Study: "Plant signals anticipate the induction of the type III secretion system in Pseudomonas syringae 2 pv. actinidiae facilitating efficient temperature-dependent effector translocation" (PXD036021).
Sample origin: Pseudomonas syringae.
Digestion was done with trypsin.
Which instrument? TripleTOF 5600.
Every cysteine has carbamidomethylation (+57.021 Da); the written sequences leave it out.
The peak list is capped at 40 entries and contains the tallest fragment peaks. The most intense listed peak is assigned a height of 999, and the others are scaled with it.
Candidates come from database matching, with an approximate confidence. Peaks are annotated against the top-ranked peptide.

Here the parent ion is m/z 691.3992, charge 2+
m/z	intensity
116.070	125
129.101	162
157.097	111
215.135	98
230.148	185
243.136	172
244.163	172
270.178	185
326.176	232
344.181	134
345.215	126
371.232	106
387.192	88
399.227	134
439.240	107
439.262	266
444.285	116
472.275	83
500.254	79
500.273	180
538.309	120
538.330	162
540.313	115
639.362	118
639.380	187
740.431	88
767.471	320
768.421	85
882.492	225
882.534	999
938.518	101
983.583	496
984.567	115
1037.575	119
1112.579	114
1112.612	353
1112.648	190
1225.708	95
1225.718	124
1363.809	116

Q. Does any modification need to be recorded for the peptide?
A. No reportable modification.

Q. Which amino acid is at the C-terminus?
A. P (proline).

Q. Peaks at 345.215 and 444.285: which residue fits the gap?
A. A residue mass of 99.068, that of valine (V), matches the observed gap of 99.070.

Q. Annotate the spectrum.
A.
mz,ion
116.070,y1
129.101,a2
157.097,b2
243.136,IE internal
244.163,y2
270.178,b3
344.181,IET internal
345.215,y3
371.232,a4
399.227,b4
444.285,y4
472.275,a5
500.273,b5
767.471,y7-H2O
882.534,y8
938.518,b9
983.583,y9
1037.575,b10
1112.612,y10
1225.708,y11

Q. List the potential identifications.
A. GVIETPVELVTKP [0.99]

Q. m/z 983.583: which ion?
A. At m/z 983.583 the ion is y9, which denotes the last 9 residues (TPVELVTKP), charge 1+.

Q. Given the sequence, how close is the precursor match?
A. The theoretical value, m/z 691.4005, yields a relative error of -1.9 ppm.

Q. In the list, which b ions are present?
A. b2, b3, b4, b5, b9 and b10.

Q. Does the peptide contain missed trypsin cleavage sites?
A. Missed cleavages: none.